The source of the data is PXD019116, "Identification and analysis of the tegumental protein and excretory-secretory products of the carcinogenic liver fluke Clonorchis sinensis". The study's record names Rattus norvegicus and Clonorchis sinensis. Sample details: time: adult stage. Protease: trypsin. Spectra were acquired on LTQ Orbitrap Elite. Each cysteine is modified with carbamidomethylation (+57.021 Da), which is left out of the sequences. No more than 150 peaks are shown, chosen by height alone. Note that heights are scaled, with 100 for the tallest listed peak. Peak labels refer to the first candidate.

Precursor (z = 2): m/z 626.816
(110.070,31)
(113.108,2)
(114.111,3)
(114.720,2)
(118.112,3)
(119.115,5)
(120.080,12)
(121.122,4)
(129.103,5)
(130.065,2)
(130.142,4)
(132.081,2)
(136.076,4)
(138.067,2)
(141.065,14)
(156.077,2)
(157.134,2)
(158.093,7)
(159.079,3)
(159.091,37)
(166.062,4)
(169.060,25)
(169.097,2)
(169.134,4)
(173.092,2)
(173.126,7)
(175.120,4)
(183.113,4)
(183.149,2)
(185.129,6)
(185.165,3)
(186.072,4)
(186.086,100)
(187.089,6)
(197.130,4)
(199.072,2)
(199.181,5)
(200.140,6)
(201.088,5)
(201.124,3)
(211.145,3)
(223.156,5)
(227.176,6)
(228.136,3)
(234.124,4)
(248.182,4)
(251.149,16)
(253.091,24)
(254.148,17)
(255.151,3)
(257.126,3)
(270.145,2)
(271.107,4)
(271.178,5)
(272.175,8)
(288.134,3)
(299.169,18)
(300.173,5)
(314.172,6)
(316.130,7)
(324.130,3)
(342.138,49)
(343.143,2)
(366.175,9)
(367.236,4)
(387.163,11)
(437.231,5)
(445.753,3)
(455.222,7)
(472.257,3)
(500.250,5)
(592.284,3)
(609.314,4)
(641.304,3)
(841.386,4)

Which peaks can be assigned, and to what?
- y3, 342.138
- y4, 455.222
- y5, 641.304
- y7, 841.386
- b2, 186.086
- b3, 299.169
- y3-H2O, 324.130
- b2-NH3, 169.060
- a2, 158.093
- a3, 271.178
- internal-LA-CO, 157.134
- internal-LA, 185.129
- internal-LL-CO, 199.181
- internal-LH-CO, 223.156
- internal-LL, 227.176
- internal-LH, 251.149
- internal-HD, 253.091
- internal-LHD, 366.175
- internal-AEW, 387.163
- internal-LAEW, 500.250
- imm H, 110.070
- imm W, 159.091
- b2 isotope, 187.089
- b3 isotope, 300.173
- y3 isotope, 343.143

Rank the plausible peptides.
#1 ANLLAEWLHDA | 99%